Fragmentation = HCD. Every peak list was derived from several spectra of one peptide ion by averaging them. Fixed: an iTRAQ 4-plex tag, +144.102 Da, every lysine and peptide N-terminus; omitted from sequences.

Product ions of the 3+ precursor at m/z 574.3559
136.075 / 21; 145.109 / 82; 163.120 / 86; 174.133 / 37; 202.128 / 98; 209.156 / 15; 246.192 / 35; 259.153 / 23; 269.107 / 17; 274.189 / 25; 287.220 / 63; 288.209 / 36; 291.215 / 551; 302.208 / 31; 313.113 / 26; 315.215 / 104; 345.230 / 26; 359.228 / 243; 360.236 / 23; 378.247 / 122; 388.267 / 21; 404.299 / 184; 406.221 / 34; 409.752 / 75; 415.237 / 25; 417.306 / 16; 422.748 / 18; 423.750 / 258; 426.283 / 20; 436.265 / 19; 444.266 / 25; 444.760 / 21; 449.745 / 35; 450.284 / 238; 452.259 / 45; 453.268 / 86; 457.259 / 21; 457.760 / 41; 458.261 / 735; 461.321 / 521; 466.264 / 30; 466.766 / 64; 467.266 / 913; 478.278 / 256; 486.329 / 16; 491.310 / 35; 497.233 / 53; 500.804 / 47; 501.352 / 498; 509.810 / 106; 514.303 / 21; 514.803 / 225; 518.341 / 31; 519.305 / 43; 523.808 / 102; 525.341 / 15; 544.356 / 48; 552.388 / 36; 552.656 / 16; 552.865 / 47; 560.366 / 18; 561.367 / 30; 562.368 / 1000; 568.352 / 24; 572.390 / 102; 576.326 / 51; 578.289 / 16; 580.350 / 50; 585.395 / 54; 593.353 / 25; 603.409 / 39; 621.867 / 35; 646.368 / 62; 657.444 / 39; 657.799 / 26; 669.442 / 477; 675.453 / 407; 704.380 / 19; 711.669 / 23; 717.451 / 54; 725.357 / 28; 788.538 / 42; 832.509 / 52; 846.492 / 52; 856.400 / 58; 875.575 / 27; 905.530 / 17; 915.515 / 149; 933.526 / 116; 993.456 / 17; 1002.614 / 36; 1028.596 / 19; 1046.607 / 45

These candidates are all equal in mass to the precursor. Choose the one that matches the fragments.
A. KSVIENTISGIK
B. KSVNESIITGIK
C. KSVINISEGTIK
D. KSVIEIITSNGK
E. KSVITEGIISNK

The answer is KSVNESIITGIK, option B.

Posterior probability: 0.99
Annotation: 145.11 -> whole tag | 209.16 -> b_1++ | 274.19 -> y_1-NH3 | 291.22 -> y_1 | 302.21 -> b_3++ | 359.23 -> b_4++ | 404.30 -> y_2 | 415.24 -> b_5-NH3++ | 417.31 -> b_1 | 423.75 -> b_5++ | 458.26 -> b_6-H2O++ | 461.32 -> y_3 | 467.27 -> b_6++ | 486.33 -> b_2-H2O | 514.80 -> b_7-H2O++ | 523.81 -> b_7++ | 544.36 -> y_4-H2O | 562.37 -> y_4 | 568.35 -> precursor-H2O+++ | 580.35 -> b_8++ | 585.40 -> b_3-H2O | 603.41 -> b_3 | 621.87 -> b_9-H2O++ | 657.44 -> y_5-H2O | 675.45 -> y_5 | 717.45 -> b_4 | 788.54 -> y_6 | 846.49 -> b_5 | 875.58 -> y_7 | 905.53 -> a_6 | 915.52 -> b_6-H2O | 933.53 -> b_6 | 1028.60 -> b_7-H2O | 1046.61 -> b_7